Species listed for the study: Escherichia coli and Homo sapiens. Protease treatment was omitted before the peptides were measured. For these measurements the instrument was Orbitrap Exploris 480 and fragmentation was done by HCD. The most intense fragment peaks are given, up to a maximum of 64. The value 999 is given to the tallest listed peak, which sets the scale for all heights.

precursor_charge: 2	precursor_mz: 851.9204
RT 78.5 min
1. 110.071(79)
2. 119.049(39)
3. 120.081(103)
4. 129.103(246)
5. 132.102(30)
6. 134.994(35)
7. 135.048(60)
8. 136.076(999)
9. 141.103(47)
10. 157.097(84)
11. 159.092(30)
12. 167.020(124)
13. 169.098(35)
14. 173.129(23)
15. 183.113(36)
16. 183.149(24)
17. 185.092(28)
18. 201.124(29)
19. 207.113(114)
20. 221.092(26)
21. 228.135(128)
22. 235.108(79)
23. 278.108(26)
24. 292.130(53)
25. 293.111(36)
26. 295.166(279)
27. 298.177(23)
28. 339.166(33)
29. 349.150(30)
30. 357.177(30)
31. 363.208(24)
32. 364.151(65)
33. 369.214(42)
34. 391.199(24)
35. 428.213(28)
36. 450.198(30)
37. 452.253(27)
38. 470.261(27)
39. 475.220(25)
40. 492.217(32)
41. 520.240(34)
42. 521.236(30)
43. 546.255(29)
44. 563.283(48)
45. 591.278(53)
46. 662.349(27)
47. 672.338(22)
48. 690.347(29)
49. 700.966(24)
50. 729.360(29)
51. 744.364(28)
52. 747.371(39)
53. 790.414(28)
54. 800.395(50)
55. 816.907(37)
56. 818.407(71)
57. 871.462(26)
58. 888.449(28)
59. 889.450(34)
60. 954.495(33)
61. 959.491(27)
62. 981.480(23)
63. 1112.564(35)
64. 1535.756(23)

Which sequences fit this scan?
GVAYEAPSLATGYGAYL - 99%

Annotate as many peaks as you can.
{"129.103": "a2", "132.102": "y1", "136.076": "Y immonium", "141.103": "int. AP-CO", "157.097": "b2", "169.098": "int. AP", "173.129": "int. SL-CO", "183.113": "int. SL-H2O", "185.092": "int. PS", "201.124": "int. SL", "207.113": "int. AY-CO", "221.092": "int. GY", "228.135": "b3", "235.108": "int. AY", "292.130": "int. YGA", "293.111": "int. YE", "295.166": "y2", "298.177": "int. PSL", "349.150": "int. GYGA", "364.151": "int. AYE", "369.214": "int. APSL", "391.199": "b4", "470.261": "int. PSLAT", "520.240": "b5", "563.283": "a6", "591.278": "b6", "744.364": "y7", "888.449": "b9", "959.491": "b10", "1112.564": "y11"}

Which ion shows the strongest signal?
That's Y immonium at m/z 136.076, in other words the immonium ion of tyrosine.

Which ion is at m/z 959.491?
m/z 959.491 corresponds to b10, i.e. the first 10 residues (GVAYEAPSLA), charge 1+.

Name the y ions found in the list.
y1, y2, y7 and y11.

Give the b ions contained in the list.
b2, b3, b4, b5, b6, b9 and b10.